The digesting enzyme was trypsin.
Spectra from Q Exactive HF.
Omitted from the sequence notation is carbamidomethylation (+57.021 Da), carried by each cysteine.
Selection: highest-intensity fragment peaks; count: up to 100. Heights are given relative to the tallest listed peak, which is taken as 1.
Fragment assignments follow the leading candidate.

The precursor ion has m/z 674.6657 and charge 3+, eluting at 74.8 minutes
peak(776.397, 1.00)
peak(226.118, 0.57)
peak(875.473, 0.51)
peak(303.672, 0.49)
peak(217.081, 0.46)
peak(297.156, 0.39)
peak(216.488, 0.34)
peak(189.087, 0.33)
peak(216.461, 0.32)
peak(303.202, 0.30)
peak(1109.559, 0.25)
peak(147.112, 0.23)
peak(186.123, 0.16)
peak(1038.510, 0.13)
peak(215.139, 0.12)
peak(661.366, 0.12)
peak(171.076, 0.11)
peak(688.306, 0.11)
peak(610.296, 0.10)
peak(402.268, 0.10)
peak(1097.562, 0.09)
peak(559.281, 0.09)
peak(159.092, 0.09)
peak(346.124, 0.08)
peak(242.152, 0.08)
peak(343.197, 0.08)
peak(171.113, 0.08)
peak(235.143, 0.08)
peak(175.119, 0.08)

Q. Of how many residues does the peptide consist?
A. 20 amino acid residues.

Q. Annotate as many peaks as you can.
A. 147.112 (y1 +K); 303.202 (y3 +GV); 402.268 (y4 +V); 661.366 (y7 +GMA); 776.397 (y8 +D); 875.473 (y9 +V); 1038.510 (y10 +Y); 1109.559 (y11 +A); 217.081 (b2 +SE); 346.124 (b3 +E); 688.306 (b7); 189.087 (a2); 171.113 (internal GI); 215.139 (internal IT); 226.118 (internal PQ); 297.156 (internal PQA); 343.197 (internal AGIT); 559.281 (internal PQAYV)

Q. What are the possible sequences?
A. SEEAGITPQAYVDGMAVGVK - 0.99

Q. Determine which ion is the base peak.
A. Ion y8 is the peak at m/z 776.397: the last 8 residues (DGMAVGVK), charge 1+.

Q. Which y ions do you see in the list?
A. y1, y3, y4, y7, y8, y9, y10 and y11.

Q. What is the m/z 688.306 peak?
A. It is b7 at m/z 688.306: the first 7 residues (SEEAGIT), charge 1+.